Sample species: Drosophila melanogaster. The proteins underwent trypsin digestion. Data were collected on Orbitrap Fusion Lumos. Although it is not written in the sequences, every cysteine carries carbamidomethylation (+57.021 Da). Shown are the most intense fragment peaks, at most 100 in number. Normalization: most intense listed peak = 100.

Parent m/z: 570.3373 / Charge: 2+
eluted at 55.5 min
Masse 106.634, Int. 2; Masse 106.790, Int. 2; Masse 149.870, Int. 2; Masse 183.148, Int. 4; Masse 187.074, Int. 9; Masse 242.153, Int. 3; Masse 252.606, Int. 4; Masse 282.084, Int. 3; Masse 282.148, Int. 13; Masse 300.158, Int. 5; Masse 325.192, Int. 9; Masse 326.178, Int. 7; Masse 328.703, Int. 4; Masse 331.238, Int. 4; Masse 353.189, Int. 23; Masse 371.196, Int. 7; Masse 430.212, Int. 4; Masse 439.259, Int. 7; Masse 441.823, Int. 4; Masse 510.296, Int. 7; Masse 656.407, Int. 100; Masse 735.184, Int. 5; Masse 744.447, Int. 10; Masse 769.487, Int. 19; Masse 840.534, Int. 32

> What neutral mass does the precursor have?
Multiplying (m/z − 1.00728) by 2 gives a neutral mass of 1138.660 Da.

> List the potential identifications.
EGLALPVELAK (secure, 99%)

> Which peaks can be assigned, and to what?
187.074  b(2)
242.153  internal GLA
282.148  b(3)-H2O
300.158  b(3)
328.703  y(6)²⁺
331.238  y(3)
353.189  b(4)-H2O
371.196  b(4)
439.259  internal LPVE
510.296  internal PVELA
656.407  y(6)
769.487  y(7)
840.534  y(8)

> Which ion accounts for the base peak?
The peak at m/z 656.407 is the ion y(6), which here means the last 6 residues (PVELAK), charge 1+.

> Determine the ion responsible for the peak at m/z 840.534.
m/z 840.534 = y(8); the last 8 residues (ALPVELAK), charge 1+.

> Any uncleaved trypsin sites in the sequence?
No missed sites.

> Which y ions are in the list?
y3, y6, y7 and y8.